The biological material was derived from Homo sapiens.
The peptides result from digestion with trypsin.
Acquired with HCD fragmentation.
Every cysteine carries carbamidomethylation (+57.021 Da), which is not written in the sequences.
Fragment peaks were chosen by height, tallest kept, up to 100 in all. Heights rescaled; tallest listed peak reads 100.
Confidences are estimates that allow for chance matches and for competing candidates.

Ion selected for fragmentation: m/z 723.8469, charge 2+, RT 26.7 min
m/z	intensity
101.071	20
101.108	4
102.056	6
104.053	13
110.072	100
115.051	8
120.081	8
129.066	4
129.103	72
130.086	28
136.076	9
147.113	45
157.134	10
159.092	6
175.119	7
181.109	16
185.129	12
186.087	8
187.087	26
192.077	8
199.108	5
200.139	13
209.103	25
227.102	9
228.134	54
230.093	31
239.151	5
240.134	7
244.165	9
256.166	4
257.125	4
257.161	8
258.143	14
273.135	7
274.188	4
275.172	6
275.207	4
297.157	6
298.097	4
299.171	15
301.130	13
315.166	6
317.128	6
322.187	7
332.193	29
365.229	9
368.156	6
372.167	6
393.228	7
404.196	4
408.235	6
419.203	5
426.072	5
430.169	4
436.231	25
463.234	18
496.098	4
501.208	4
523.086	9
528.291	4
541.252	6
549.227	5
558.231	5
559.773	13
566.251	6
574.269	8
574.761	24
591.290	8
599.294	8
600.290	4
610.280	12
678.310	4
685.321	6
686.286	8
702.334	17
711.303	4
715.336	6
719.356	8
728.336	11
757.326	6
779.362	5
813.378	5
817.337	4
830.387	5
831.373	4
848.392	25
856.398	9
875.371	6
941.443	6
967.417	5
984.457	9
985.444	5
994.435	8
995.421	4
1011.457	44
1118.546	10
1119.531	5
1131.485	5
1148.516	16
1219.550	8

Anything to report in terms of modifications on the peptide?
Yes, the peptide carries carbamylation on the N-terminus.

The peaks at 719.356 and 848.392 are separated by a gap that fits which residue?
They sit 129.036 apart, and that matches glutamate (E) (residue mass 129.043).

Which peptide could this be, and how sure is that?
[Carbamyl]-AIAHYEQQMGQK
Estimated probability: 99%

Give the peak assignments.
y1 +K 147.113, y2 +Q 275.172, y3 +G 332.193, y4 +M 463.234, y5 +Q 591.290, y6 +Q 719.356, y7 +E 848.392, y8 +Y 1011.457, y9 +H 1148.516, y9 2+ 574.761, y10 +A 1219.550, y10 2+ 610.280, b1 +[Carbamyl]-A 115.051, b2 +I 228.134, b3 +A 299.171, b4 +H 436.231, b5 +Y 599.294, b6 +E 728.336, b7 +Q 856.398, b8 +Q 984.457, y1-H2O 129.103, y1-NH3 130.086, y2-H2O 257.161, y2-NH3 258.143, y3-NH3 315.166, y5-NH3 574.269, y7-H2O 830.387, y7-NH3 831.373, y8-NH3 994.435, y9-NH3 1131.485, y9-NH3 2+ 566.251, a2 200.139, a4 408.235, p-NH3 2+ 715.336, int(IA-CO) 157.134, int(AH-CO) 181.109, int(IA) 185.129, int(GQ) 186.087, int(AH) 209.103, int(QQ) 257.125, int(HY-CO) 273.135, int(HY) 301.130, int(QMG) 317.128, int(IAH) 322.187, int(AHY) 372.167, int(HYE) 430.169, int(AHYE) 501.208, int(YEQQ) 549.227, int(HYEQ) 558.231, imm Q 101.071, imm K 101.108, imm E 102.056, imm M 104.053, imm H 110.072, imm Y 136.076

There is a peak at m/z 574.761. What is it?
The ion y9 2+ gives the peak at m/z 574.761; it corresponds to the last 9 residues (HYEQQMGQK), charge 2+.